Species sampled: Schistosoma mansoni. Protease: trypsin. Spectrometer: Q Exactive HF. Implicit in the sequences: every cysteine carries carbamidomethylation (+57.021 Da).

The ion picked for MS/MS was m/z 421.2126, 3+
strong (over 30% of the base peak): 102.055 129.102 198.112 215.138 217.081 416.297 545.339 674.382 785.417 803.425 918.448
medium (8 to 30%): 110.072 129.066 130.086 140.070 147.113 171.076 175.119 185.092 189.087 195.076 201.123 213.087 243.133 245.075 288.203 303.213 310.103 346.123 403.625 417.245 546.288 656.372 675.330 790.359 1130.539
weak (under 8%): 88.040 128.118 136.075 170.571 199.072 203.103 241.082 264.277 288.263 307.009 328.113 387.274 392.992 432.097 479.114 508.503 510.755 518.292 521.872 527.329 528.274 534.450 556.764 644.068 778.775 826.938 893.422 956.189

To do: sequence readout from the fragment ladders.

Precursor m/z = 421.2126, charge = 3+, neutral mass = 1260.616 Da.

y ions in order from the C-terminus, measured from water plus a proton (19.018):
y1 147.113: +128.095 = K
y2 303.213: +156.100 = R
y3 416.297: +113.084 = L/I
y4 545.339: +129.042 = E
y5 674.382: +129.043 = E
y6 803.425: +129.043 = E
y7 918.448: +115.023 = D
Remaining mass between the last y ion and MH+: 343.18 = a stretch that the mass alone does not identify

These singly charged ions give only part of the sequence: [343.18]DEEELRK. Read L as L or I.

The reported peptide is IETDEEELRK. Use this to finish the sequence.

IET accounts for the 343.18 gap (calc. 343.174).
Total: 1260.620 Da calculated, 1260.616 Da from the precursor.

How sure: firm
Peak identities: 918.45: y7 | 674.38: y5 | 803.43: y6 | 416.30: y3 | 545.34: y4 | 785.42: y6-H2O | 102.06: Imm-E | 215.14: a2 | 217.08: int. TD | 129.10: y1-H2O | 656.37: y5-H2O | 243.13: b2 | 245.08: int. DE | 189.09: int. TD-CO | 147.11: y1 | 130.09: y1-NH3 | 303.21: y2 | 1130.54: y9-H2O | 346.12: int. ETD | 328.11: int. ETD-H2O | 88.04: Imm-D | 199.07: int. TD-H2O | 528.27: int. EELR | 527.33: y4-H2O